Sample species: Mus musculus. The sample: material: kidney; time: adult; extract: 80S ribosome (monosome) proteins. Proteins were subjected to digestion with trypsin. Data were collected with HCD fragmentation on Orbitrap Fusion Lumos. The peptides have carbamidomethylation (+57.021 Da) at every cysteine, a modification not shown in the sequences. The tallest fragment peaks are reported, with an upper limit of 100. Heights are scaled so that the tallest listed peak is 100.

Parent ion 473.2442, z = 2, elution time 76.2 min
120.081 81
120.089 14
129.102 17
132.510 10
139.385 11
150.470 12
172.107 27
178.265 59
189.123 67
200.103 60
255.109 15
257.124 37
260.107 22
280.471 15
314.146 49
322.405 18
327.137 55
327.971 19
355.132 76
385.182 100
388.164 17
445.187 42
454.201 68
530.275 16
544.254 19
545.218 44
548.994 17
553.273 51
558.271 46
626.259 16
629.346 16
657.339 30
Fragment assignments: y2 (189.123) | b2 (200.103) | b3 (257.124) | b4 (314.146) | b5 (385.182) | b6 (545.218) | a2 (172.107) | GACV internal (388.164)
Sequence: [Carbamyl]-GVGGACVLVA, good
Formula: C39H68N12O13S; Precursor mass error: -1.2 ppm; Cleavages seen: 6 of 9; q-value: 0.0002; Organism: Mus musculus; Neutral mass: 944.474 Da